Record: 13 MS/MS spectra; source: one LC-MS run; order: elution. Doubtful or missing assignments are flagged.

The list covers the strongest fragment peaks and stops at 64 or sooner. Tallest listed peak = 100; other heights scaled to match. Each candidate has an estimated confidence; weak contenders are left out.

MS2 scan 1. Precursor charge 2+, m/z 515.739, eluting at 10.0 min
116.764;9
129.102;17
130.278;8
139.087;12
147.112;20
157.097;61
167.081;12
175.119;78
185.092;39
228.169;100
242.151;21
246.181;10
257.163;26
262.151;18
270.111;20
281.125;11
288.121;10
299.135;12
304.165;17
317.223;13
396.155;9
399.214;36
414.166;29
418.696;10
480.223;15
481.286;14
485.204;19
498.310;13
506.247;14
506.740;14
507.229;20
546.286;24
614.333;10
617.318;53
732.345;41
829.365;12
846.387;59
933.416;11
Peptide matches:
  [Delta:H(2)C(2)]-ASNDAFHSR (very likely, 85%)
Peak identities:
y1 175.119
y2 262.151
y3 399.214
y4 546.286
y5 617.318
y6 732.345
y7 846.387
y8 933.416
b2 185.092
b3 299.135
b4 414.166
b5 485.204
y7-17 829.365
b2-18 167.081
b3-18 281.125
b4-18 396.155
a2 157.097
precursor-18^2+ 506.740
precursor-17^2+ 507.229

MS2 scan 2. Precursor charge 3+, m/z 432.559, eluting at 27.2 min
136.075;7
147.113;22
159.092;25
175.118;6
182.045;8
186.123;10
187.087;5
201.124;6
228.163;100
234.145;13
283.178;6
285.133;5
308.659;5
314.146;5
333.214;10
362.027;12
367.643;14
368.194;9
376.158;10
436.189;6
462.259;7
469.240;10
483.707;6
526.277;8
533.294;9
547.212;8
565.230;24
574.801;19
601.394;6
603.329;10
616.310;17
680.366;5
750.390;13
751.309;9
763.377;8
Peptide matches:
  FPK[Carbamidomethyl]ADFAEVSK (likely, 65%)
  FPKAD[Carbamidomethyl]FAEVSK (long shot, 5%)
These differ only in where the modification sits.
Peak identities (top candidate):
y1 147.113
y2 234.145
y3 333.214
y4 462.259
y5 533.294
y6 680.366
y9^2+ 526.277
y10^2+ 574.801
b5 616.310
b5^2+ 308.659
b6 763.377
int. PK[Carbamidomethyl]AD 469.240

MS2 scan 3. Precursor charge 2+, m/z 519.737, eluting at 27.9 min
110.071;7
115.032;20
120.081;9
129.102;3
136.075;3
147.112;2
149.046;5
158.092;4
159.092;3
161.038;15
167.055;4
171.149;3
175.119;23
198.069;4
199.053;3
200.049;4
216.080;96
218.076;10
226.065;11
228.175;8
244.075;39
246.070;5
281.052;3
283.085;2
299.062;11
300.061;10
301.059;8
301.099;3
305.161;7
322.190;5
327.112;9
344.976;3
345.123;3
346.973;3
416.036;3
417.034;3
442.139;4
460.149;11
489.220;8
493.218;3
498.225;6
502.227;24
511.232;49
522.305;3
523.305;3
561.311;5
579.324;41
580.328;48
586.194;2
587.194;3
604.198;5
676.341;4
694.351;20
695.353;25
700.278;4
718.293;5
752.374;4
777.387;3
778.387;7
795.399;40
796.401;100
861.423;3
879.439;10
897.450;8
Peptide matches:
  C[Carbamidomethyl]T[Dehydrated]TDGSLFR (very likely, 90%)
Peak identities:
y1 175.119
y2 322.190
y4 522.305
y5 579.324
y6 694.351
y7 795.399
b2 244.075
b3 345.123
b4 460.149
b6 604.198
y1-17 158.092
y2-17 305.161
y5-18 561.311
y6-18 676.341
y7-18 777.387
b2-18 226.065
b3-18 327.112
b4-18 442.139
b6-18 586.194
a2 216.080
imm(F) 120.081

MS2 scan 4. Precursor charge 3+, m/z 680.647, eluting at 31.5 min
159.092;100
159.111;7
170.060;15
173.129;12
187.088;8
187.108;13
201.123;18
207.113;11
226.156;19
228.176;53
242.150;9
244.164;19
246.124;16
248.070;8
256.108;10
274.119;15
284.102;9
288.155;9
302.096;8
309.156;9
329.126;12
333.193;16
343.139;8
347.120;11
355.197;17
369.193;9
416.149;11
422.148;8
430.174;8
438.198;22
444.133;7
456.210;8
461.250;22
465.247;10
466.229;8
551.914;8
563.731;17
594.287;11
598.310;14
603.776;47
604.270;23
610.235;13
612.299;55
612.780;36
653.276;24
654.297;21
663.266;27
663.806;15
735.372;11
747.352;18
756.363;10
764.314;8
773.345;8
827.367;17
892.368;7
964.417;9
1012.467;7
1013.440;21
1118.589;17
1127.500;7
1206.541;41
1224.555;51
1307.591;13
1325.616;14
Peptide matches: unidentified

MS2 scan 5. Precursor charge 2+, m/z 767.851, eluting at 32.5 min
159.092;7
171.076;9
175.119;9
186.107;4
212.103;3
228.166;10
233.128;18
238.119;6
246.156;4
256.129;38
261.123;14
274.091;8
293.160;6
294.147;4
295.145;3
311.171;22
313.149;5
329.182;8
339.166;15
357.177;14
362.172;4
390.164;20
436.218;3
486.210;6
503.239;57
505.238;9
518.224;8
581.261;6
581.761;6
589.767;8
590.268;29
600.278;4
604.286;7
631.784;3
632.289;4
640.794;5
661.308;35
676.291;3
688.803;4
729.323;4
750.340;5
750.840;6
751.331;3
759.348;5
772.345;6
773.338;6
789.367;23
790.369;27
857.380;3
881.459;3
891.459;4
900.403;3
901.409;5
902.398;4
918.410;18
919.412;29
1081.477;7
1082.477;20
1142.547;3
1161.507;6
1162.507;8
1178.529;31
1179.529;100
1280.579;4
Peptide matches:
  [Formyl]-INTPYEQGTPC[Carbamidomethyl]AR (very likely, 85%)
Peak identities:
y1 175.119
y2 246.156
y4 503.239
y5 604.286
y6 661.308
y7 789.367
y8 918.410
y9 1081.477
y10 1178.529
y10^2+ 589.767
b2 256.129
b3 357.177
y4-17 486.210
y7-17 772.345
y8-18 900.403
y10-17 1161.507
y12-17^2+ 688.803
b2-18 238.119
b3-18 339.166
b4-18 436.218
a3 329.182
int. PY-28 233.128
int. PY 261.123
int. NTP 313.149
int. TPY 362.172
int. PYE 390.164
int. PYEQ 518.224
int. PYEQGT 676.291
y10-17 M+1 1162.507

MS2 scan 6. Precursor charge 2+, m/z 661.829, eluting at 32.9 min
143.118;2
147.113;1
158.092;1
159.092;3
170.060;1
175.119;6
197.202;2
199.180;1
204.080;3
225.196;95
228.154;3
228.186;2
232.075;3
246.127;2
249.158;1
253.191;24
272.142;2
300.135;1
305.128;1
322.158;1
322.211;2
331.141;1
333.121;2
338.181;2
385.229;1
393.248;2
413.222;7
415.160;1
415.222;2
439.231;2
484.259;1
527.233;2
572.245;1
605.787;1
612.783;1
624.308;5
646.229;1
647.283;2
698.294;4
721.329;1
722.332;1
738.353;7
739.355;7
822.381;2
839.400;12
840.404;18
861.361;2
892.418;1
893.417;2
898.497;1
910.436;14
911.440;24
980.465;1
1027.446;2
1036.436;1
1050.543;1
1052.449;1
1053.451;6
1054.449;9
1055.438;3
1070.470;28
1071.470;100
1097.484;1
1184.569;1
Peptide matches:
  [Delta:H(2)C(2)]-LIC[Carbamidomethyl]ATNGQTYR (likely, 80%)
Peak identities:
y1 175.119
y2 338.181
y3 439.231
y5 624.308
y6 738.353
y7 839.400
y8 910.436
y9 1070.470
b2 253.191
b3 413.222
b4 484.259
y1-17 158.092
y6-17 721.329
y7-17 822.381
y8-17 893.417
y9-18 1052.449
y9-17 1053.451
a2 225.196
a3 385.229
int. C[Carbamidomethyl]A-28 204.080
int. C[Carbamidomethyl]A 232.075
int. C[Carbamidomethyl]AT 333.121

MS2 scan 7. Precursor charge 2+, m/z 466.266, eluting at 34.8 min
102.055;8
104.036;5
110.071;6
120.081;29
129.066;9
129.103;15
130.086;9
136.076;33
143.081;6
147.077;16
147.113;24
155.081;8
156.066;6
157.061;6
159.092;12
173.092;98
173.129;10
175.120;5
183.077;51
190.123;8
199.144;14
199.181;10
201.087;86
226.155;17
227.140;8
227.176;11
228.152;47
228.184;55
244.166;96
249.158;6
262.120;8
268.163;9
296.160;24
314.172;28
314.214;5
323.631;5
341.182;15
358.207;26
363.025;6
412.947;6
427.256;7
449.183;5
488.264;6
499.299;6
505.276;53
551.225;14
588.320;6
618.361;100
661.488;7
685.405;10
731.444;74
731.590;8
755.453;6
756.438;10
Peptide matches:
  [Delta:H(2)C(2)]-SSLLFNPK (very likely, 90%)
Peak identities:
y1 147.113
y2 244.166
y3 358.207
y4 505.276
y5 618.361
y6 731.444
b2 201.087
b3 314.172
b4 427.256
y1-18 129.103
y1-17 130.086
y2-18 226.155
y2-17 227.140
y3-17 341.182
b2-18 183.077
b3-18 296.160
a2 173.092
int. LL-28 199.181
int. LL 227.176
int. FN 262.120
imm(F) 120.081

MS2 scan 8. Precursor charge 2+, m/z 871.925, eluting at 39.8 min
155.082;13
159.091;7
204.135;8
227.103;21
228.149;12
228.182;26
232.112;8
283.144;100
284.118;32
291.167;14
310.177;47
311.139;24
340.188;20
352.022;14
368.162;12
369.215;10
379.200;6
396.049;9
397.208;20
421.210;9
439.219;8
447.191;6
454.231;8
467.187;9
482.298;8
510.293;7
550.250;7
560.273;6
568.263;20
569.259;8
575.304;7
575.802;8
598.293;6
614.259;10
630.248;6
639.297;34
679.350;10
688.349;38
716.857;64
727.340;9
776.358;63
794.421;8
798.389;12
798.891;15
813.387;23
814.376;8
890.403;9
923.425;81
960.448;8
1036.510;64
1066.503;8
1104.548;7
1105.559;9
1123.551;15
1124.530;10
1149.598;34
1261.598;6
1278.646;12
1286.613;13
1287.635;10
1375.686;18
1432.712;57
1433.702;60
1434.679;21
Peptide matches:
  FYGPELLFHAEEYK (near certain, 99%)
Peptide ends: one end was not made by the enzyme
Peak identities:
y2 310.177
y3 439.219
y4 568.263
y5 639.297
y6 776.358
y7 923.425
y8 1036.510
y9 1149.598
y9^2+ 575.304
y10 1278.646
y11 1375.686
y11^2+ 688.349
y12 1432.712
y12^2+ 716.857
y13^2+ 798.389
b2 311.139
b3 368.162
b9 1104.548
y3-18 421.210
y4-18 550.250
y10-17 1261.598
y11-18^2+ 679.350
b11-18 1286.613
a2 283.144
int. GP 155.082
int. PE 227.103
int. PEL 340.188
int. GPEL 397.208
int. YGPE 447.191
int. HAEE 467.187
y9^2+ M+1 575.802
y13^2+ M+1 798.891
b9 M+1 1105.559

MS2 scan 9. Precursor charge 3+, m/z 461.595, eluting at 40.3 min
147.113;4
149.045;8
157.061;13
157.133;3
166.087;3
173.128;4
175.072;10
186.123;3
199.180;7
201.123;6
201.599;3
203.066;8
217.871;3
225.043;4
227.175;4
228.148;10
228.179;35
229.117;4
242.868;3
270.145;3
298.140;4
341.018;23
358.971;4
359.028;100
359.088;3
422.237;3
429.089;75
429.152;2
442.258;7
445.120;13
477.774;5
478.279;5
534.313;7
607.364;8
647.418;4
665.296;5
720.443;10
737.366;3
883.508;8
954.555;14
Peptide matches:
  SDILAYLK[Carbamidomethyl]QFK (very likely, 90%)
Peak identities:
y1 147.113
y3 422.237
y4 607.364
y5 720.443
y6 883.508
y6^2+ 442.258
y7 954.555
y7^2+ 477.774
y8^2+ 534.313
b2 203.066
b3-18 298.140
a2 175.072
y7^2+ M+1 478.279

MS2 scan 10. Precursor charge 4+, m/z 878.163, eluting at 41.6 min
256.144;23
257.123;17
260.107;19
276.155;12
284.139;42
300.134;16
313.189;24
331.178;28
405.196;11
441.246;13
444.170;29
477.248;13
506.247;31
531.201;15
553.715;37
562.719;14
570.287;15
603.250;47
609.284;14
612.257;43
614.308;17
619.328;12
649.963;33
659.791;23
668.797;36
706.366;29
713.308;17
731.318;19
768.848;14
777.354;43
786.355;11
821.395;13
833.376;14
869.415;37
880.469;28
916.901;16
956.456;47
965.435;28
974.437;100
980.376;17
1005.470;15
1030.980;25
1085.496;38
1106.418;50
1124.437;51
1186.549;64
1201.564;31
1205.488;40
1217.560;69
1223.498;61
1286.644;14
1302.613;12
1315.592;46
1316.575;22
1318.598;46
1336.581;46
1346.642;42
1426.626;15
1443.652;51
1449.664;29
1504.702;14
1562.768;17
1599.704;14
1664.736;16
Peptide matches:
  TYHTC[Carbamidomethyl]TTDGSVLLIPWC[Carbamidomethyl]SVTPDYDLHGAW[Oxidation]K (toss-up, 40%)
Peak identities:
y4 477.248
y5 614.308
y8 1005.470
y10 1217.560
y10^2+ 609.284
y11 1318.598
y13 1504.702
y14 1664.736
y16^2+ 974.437
y16^3+ 649.963
y17^2+ 1030.980
b8 980.376
b10 1124.437
b10^2+ 562.719
b11 1223.498
b11^2+ 612.257
b12 1336.581
b12^2+ 668.797
b13 1449.664
b14 1562.768
y2-18 331.178
y15-18^2+ 916.901
y16-18^2+ 965.435
b10-18 1106.418
b10-18^2+ 553.715
b11-18 1205.488
b11-18^2+ 603.250
b12-18^2+ 659.791
b15-18^2+ 821.395
b21-18^2+ 1186.549
int. PW-28 256.144
int. PW 284.139
int. PWC[Carbamidomethyl] 444.170
int. PWC[Carbamidomethyl]S 531.201
int. PWC[Carbamidomethyl]SVT 731.318

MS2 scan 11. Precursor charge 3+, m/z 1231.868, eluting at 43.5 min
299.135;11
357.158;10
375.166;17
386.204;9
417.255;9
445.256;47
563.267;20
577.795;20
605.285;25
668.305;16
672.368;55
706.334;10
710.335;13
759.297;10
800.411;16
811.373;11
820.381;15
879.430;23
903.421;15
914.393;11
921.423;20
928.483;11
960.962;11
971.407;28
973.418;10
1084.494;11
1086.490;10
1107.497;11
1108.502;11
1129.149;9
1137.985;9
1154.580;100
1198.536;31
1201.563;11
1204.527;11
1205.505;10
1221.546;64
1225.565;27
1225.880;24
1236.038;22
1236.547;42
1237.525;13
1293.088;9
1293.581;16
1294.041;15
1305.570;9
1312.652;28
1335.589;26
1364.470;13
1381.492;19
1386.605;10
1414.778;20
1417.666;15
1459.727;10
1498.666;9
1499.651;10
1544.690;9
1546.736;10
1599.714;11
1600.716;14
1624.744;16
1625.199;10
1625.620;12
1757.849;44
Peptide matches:
  DGPMC[Carbamidomethyl]M[Oxidation]FDNQGGAPNYYPNSFSAPEQQPSALER at M+2 (long shot, 35%)
  DGPM[Oxidation]C[Carbamidomethyl]MFDNQGGAPNYYPNSFSAPEQQPSALER at M+2 (long shot, 30%)
  DGPMC[Carbamidomethyl]MFDNQGGAP[Oxidation]NYYPNSFSAPEQQPSALER at M+2 (long shot, 20%)
These differ only in where the modification sits.
Peak identities (top candidate):
y6 672.368
y8 928.483
y10 1154.580
y10^2+ 577.795
y12 1312.652
y13 1459.727
y14 1546.736
y16 1757.849
y16^2+ 879.430
y17^2+ 960.962
int. PNS 299.135
int. PNY 375.166

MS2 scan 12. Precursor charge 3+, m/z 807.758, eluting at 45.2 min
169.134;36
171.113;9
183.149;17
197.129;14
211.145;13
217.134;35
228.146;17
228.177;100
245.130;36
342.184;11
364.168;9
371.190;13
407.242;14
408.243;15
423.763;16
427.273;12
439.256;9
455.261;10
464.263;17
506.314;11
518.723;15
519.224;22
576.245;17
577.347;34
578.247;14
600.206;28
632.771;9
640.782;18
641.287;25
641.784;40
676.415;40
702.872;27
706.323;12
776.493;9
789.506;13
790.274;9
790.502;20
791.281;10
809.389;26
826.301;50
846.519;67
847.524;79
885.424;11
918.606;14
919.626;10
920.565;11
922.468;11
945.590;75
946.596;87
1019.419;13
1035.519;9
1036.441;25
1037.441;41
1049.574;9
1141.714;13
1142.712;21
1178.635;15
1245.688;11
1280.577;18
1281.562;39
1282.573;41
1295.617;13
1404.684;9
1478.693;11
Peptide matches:
  AVVHGIVLGVPVPFPIPEPDGC[Carbamidomethyl]K plus an aluminium ion in place of three protons (+23.958 Da), site not determined (very likely, 90%)
Peak identities:
y3 364.168
y5 600.206
y7 826.301
y9 1036.441
y9^2+ 518.723
y11^2+ 640.782
b2 171.113
b4 407.242
b5 464.263
b6 577.347
b7 676.415
b8 789.506
b9 846.519
b9^2+ 423.763
b10 945.590
b12 1141.714
y9-17 1019.419
int. PFP 342.184
y11^2+ M+1 641.287
y11^2+ M+2 641.784
b10 M+1 946.596

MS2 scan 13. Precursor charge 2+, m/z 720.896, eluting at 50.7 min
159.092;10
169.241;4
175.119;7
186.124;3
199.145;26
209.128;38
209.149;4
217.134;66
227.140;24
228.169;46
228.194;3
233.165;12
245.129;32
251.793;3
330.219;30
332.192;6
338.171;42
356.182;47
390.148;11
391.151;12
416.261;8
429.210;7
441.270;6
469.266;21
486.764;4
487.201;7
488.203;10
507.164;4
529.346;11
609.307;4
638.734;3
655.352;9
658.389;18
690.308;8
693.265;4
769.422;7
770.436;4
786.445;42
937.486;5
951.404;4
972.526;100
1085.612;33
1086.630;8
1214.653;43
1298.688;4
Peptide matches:
  [Delta:H(2)C(2)]-VTEIWQELLQR (very likely, 85%)
Peak identities:
y1 175.119
y3 416.261
y4 529.346
y5 658.389
y6 786.445
y7 972.526
y7^2+ 486.764
y8 1085.612
y9 1214.653
b2 227.140
b3 356.182
b4 469.266
y6-17 769.422
b2-18 209.128
b3-18 338.171
a2 199.145
a4 441.270
int. EIW 429.210
imm(W) 159.092

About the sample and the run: The sample comes from Equus caballus. Paired proteomic comparison of seminal plasma and spermatozoa fractions obtained from the same ejaculates of adult stallions. The aim is to compare abundance-based functional specialization between the two semen compartments. Ejaculates separated into seminal plasma and sperm pellet; proteins digested and analysed by Vanquish nanoLC with Orbitrap Exploris 240 in DDA mode; Sequest HT search against horse UniProt proteome, 1% FDR. Sample conditions: material: spermatozoa (semen pellet). The digestion used trypsin. These are HCD spectra.